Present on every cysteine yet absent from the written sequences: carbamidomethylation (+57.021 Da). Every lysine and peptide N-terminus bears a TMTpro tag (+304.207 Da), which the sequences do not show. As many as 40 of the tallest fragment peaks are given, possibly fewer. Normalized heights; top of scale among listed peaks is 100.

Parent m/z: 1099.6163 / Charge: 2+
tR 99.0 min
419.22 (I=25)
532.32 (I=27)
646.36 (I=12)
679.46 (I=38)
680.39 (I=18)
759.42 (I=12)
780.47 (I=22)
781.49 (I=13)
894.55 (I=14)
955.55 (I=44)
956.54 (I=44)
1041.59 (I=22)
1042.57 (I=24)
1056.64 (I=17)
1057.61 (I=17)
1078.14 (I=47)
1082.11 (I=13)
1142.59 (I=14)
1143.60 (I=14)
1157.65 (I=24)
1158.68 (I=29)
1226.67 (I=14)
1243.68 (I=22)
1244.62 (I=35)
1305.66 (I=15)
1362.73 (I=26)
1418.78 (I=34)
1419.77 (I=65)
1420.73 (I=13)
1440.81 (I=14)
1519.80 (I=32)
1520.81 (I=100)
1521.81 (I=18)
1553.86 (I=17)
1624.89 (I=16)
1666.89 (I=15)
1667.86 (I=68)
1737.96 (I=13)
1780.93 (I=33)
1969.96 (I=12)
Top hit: NLFTGGFTTPVLALSAER - 90%
Mods: only the fixed ones; Formula: C94[13C]7H161N23[15N]2O29; Calculated mass: 2197.2068 Da; Precursor error: +5.1 ppm; Share of listed intensity explained: 40%; Backbone bonds with an ion: 10 of 17; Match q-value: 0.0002; Source protein: Low-specificity D-threonine aldolase (KY5_5127c, A0A291QFC8); Neutral mass: 2197.218 Da
Annotation:
m/z 646.36: y6
m/z 759.42: y7
m/z 955.55: y9
m/z 1056.64: y10
m/z 1157.65: y11
m/z 1418.78: y14
m/z 1519.80: y15
m/z 1666.89: y16
m/z 419.22: b1
m/z 532.32: b2
m/z 679.46: b3
m/z 780.47: b4
m/z 894.55: b6
m/z 1041.59: b7
m/z 1142.59: b8
m/z 1243.68: b9
m/z 1226.67: b9-NH3
m/z 680.39: b3 13C
m/z 781.49: b4 13C

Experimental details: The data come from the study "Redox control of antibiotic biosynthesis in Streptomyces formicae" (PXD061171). Material from Streptomyces formicae was analysed. Recorded for this sample: material: whole-cell biomass; medium: SFM agar; time: 5 days growth. Proteins were proteolysed with trypsin. Fragmentation by CID; spectra measured on Orbitrap Eclipse. The fragment scans are low resolution (about ±0.5 m/z).